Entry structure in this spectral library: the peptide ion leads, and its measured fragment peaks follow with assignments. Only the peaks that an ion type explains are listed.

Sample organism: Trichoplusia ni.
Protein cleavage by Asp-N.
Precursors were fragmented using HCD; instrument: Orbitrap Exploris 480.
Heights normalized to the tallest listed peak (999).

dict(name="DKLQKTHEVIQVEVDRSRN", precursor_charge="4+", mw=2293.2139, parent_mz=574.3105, masses=[226.119, 244.130, 266.652, 339.205, 357.214, 487.754, 490.764, 527.609, 540.300, 551.783, 570.058, 570.306, 599.812, 603.992, 608.328, 646.679, 649.347, 657.862, 684.373, 722.381, 790.905, 832.924, 841.436, 905.487, 957.469], heights=[678, 322, 217, 229, 232, 131, 160, 186, 233, 241, 593, 999, 238, 449, 458, 150, 247, 546, 934, 732, 188, 282, 641, 275, 127], ann=["b2-H2O", "b2", "y4++", "b3-H2O", "b3", "y8++", "b8++", "y13+++", "b9++", "y9++", "prec-NH3++++", "prec-NH3++++ 13C", "y10-NH3++", "y15+++", "y10++", "y16+++", "y11-NH3++", "y11++", "y17+++", "y12++", "y13++", "y14-NH3++", "y14++", "y15++", "y8-NH3"])
Confidence: 0.99

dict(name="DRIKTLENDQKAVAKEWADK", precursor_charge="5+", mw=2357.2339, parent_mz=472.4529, masses=[129.102, 130.086, 143.118, 147.113, 159.092, 171.113, 187.144, 200.140, 215.139, 251.619, 255.110, 262.141, 272.136, 307.685, 333.178, 385.220, 388.700, 424.220, 425.235, 468.853, 509.272, 513.314, 519.255, 534.283, 543.283, 564.803, 607.312, 630.290, 648.300, 776.395, 816.401, 847.432], heights=[999, 165, 158, 177, 76, 76, 183, 77, 96, 77, 110, 153, 135, 90, 164, 52, 52, 123, 91, 64, 184, 255, 179, 172, 259, 82, 66, 76, 150, 64, 59, 174], ann=["y1-H2O", "y1-NH3", "internal AV-CO", "y1", "imm W", "internal AV", "internal TL-CO", "internal KA", "internal TL", "y4-NH3++", "b2-NH3", "y2", "b2", "b5++", "y3", "b3", "y6++", "y7++", "y11+++", "prec-H2O^5", "y9++", "b4", "y4", "b9-H2O++", "b9++", "y10-NH3++", "b10++", "y5-H2O", "y5", "y6", "y14++", "y7"])
Confidence: 0.99